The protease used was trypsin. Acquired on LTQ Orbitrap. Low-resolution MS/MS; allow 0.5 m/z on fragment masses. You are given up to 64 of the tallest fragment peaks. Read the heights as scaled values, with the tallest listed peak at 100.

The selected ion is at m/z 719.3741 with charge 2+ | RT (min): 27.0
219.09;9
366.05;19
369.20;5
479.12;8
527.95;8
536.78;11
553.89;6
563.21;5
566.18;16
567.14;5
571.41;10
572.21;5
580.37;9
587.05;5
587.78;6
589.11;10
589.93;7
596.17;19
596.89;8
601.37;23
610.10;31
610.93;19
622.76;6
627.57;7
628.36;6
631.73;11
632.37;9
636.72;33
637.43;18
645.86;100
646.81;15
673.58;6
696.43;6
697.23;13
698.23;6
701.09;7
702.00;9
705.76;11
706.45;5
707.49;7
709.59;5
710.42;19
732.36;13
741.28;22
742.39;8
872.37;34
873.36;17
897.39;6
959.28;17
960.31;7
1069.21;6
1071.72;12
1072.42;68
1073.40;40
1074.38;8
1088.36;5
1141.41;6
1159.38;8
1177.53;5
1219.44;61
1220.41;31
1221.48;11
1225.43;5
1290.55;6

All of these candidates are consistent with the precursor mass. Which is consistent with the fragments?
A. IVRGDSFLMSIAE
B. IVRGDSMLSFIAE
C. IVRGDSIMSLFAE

C, namely IVRGDSIMSLFAE.

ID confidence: 0.99
Peaks accounted for: 219.09: y2, 366.05: y3, 369.20: b3, 479.12: y4, 536.78: b10^2, 566.18: y5, 567.14: y5+i, 610.10: b11^2 or b6-18, 645.86: b12^2, 697.23: y6, 698.23: y6+i, 710.42: p-18^2, 741.28: b7, 742.39: b7+i, 872.37: b8, 873.36: b8+i, 897.39: y8, 959.28: b9, 960.31: b9+i, 1072.42: b10, 1073.40: b10+i, 1219.44: b11, 1220.41: b11+i, 1225.43: y11, 1290.55: b12